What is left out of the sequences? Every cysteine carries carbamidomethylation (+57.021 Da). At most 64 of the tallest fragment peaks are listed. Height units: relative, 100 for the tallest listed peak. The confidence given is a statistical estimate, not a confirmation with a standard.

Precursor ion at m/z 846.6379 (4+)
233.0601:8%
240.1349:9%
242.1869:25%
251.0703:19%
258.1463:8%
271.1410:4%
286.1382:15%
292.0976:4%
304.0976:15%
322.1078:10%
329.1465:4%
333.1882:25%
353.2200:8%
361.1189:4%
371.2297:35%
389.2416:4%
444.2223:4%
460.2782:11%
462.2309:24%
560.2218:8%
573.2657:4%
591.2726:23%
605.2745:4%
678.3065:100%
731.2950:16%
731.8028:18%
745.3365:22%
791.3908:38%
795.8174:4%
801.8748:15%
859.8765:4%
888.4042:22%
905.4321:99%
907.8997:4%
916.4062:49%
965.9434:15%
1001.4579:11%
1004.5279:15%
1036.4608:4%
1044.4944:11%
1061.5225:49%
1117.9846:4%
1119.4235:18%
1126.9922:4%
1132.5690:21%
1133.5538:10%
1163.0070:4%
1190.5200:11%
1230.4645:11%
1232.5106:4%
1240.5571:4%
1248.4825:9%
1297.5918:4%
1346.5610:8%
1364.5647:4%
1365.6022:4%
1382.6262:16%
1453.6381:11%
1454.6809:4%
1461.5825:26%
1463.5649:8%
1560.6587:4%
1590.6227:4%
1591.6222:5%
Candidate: LKEPGGGSFRDDDDINDVASM[Dioxidation]AGVNLSEESAR - 85%
Chemical formula: C137H219N41O57S; Explained intensity: 76%; Organism: Homo sapiens; Measured neutral mass: 3382.522 Da
Matched peaks: {"233.0601": "internal SM[Dioxidation]-H2O", "240.1349": "internal KE-H2O", "242.1869": "b2", "251.0703": "internal SM[Dioxidation]", "258.1463": "internal KE", "271.1410": "internal GVN", "286.1382": "internal DVA", "292.0976": "internal M[Dioxidation]AG", "304.0976": "internal ASM[Dioxidation]-H2O", "322.1078": "internal ASM[Dioxidation]", "329.1465": "internal NDV", "333.1882": "y3", "353.2200": "b3-H2O", "371.2297": "b3", "444.2223": "y4-H2O", "462.2309": "y4", "573.2657": "y5-H2O", "591.2726": "y5", "678.3065": "y6", "745.3365": "b14^2", "791.3908": "y7", "801.8748": "b15^2", "888.4042": "y8-NH3", "905.4321": "y8", "907.8997": "b17-NH3^2", "916.4062": "b17^2", "965.9434": "b18^2", "1001.4579": "b19^2", "1036.4608": "b20-NH3^2", "1044.4944": "y10-NH3", "1061.5225": "y10", "1117.9846": "b21-NH3^2", "1132.5690": "y11", "1190.5200": "b23^2", "1365.6022": "y13-NH3", "1382.6262": "y13"}

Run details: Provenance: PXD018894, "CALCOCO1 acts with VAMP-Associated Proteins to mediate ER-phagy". Source organism: Homo sapiens. Recorded for this sample: strain: Flp-In T-REx HEK293; material: cell lysate; genotype: stable expression of EGFP-CALCOCO1; treatment: bait: EGFP-CALCOCO1; extract: GFP immunoprecipitate. Enzyme: trypsin. Acquired on Q Exactive with HCD.